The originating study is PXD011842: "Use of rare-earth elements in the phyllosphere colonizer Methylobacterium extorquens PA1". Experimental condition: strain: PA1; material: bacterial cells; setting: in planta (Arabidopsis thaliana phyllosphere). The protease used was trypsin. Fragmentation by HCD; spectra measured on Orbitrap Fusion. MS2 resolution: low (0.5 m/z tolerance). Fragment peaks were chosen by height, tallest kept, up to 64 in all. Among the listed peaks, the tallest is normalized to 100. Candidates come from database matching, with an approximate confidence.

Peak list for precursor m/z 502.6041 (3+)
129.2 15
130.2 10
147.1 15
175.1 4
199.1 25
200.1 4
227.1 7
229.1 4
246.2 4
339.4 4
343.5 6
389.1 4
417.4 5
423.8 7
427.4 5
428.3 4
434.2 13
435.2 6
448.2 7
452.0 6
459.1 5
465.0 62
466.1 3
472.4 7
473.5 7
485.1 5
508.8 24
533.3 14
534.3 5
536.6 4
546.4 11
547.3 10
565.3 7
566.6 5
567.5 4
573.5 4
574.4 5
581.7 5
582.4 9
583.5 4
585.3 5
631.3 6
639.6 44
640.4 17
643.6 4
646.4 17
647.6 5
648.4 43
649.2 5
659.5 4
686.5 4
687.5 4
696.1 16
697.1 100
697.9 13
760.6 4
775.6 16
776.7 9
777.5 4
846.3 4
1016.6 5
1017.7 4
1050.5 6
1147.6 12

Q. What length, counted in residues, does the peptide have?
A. 13 residues.

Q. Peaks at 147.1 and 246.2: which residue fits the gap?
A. The gap comes to 99.1. The residue that fits is valine (V), residue mass 99.1.

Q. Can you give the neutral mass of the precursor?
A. Take the m/z, subtract 1.00728, multiply what remains by 3, and you get 1504.790 Da.

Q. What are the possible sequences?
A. LPYRPATC[+57.0215]VAMVK - 0.99

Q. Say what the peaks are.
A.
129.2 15 unassigned
130.2 10 unassigned
147.1 15 y1
175.1 4 unassigned
199.1 25 unassigned
200.1 4 unassigned
227.1 7 unassigned
229.1 4 y2-NH3
246.2 4 y2
339.4 4 unassigned
343.5 6 unassigned
389.1 4 unassigned
417.4 5 unassigned
423.8 7 unassigned
427.4 5 unassigned
428.3 4 unassigned
434.2 13 unassigned
435.2 6 unassigned
448.2 7 y4
452.0 6 unassigned
459.1 5 unassigned
465.0 62 y12^3
466.1 3 unassigned
472.4 7 unassigned
473.5 7 unassigned
485.1 5 unassigned
508.8 24 unassigned
533.3 14 unassigned
534.3 5 unassigned
536.6 4 unassigned
546.4 11 unassigned
547.3 10 unassigned
565.3 7 b10^2
566.6 5 unassigned
567.5 4 unassigned
573.5 4 unassigned
574.4 5 unassigned
581.7 5 unassigned
582.4 9 unassigned
583.5 4 unassigned
585.3 5 unassigned
631.3 6 unassigned
639.6 44 unassigned
640.4 17 unassigned
643.6 4 unassigned
646.4 17 unassigned
647.6 5 unassigned
648.4 43 y11^2
649.2 5 unassigned
659.5 4 unassigned
686.5 4 unassigned
687.5 4 unassigned
696.1 16 unassigned
697.1 100 y12^2
697.9 13 unassigned
760.6 4 unassigned
775.6 16 unassigned
776.7 9 unassigned
777.5 4 unassigned
846.3 4 unassigned
1016.6 5 unassigned
1017.7 4 unassigned
1050.5 6 unassigned
1147.6 12 unassigned

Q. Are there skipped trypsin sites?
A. No, none.